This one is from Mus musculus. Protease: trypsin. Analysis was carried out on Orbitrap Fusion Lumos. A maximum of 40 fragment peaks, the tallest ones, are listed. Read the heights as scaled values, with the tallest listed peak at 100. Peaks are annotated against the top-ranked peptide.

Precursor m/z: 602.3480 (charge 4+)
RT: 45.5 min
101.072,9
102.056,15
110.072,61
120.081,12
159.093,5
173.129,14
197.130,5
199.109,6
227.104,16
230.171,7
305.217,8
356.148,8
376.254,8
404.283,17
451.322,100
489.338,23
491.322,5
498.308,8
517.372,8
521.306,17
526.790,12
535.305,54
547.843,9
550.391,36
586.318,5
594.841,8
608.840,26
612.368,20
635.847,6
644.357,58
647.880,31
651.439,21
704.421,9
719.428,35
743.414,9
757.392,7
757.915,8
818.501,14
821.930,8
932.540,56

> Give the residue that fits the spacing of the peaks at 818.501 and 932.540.
Here the gap is 114.039, a match for asparagine (N) with its residue mass of 114.043.

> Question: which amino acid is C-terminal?
Lysine, i.e. K.

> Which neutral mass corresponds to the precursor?
(m/z − 1.00728) × 4 = 2405.363 Da.

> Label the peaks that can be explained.
451.322: y1
550.391: y2
651.439: y3
404.283: b1
491.322: b2
719.428: b4
818.501: b5
932.540: b6
535.305: b7²⁺
608.840: b8²⁺
644.357: b9²⁺
821.930: b12²⁺
526.790: b7-NH3²⁺
635.847: b9-NH3²⁺
199.109: internal PE-CO
227.104: internal PE
356.148: internal PEE
102.056: imm. E
110.072: imm. H
120.081: imm. F
305.217: cleaved tag

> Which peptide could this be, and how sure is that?
[TMTpro]-VSLDVNHFAPEELTVK[TMTpro]
Probability correct: 99%

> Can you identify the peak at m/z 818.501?
m/z 818.501 is assigned as b5, that is, the first 5 residues (VSLDV), charge 1+.

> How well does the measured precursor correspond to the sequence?
The error is +7.4 ppm relative to the theoretical m/z of 602.3436.